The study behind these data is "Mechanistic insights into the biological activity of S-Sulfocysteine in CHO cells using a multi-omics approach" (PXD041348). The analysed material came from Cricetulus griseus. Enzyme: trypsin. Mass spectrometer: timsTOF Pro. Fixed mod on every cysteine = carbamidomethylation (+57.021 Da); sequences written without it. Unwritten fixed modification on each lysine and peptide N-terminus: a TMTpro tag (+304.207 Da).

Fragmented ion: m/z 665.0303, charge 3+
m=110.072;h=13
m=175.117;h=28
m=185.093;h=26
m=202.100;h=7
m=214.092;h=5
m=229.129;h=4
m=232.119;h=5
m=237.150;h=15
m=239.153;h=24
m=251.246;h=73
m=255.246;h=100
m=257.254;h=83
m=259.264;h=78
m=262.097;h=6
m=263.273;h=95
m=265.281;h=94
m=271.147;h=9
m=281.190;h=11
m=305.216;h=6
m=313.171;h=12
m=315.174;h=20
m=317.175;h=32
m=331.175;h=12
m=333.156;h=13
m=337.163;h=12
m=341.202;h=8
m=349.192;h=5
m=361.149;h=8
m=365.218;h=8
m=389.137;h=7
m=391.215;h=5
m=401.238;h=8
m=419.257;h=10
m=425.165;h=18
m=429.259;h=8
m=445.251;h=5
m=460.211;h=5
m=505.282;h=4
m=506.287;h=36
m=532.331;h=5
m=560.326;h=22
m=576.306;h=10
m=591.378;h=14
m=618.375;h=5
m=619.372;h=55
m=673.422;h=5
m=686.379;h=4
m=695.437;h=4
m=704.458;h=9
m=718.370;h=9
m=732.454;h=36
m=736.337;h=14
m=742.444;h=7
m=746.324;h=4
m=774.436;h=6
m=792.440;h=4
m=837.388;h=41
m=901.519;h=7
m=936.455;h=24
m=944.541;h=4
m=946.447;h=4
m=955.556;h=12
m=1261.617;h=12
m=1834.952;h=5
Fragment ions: 175.117 (y1); 305.216 (whole tag); 331.175 (y3-H2O); 419.257 (b1); 460.211 (y4-NH3); 506.287 (b2); 576.306 (y5); 591.378 (a3); 619.372 (b3); 704.458 (a4); 732.454 (b4); 736.337 (y6); 837.388 (y7); 936.455 (y8); 944.541 (b6); 1261.617 (y11)
Proposed peptide: NSLLPDIVTCVQSSR
How sure: high
Theoretical neutral mass: 1992.0635 Da
Matched intensity: 25%
Backbone bonds with an ion: 10 of 14
Protein's organism: Cricetulus griseus
Stretches of unproven order: P5-D6, V11-S14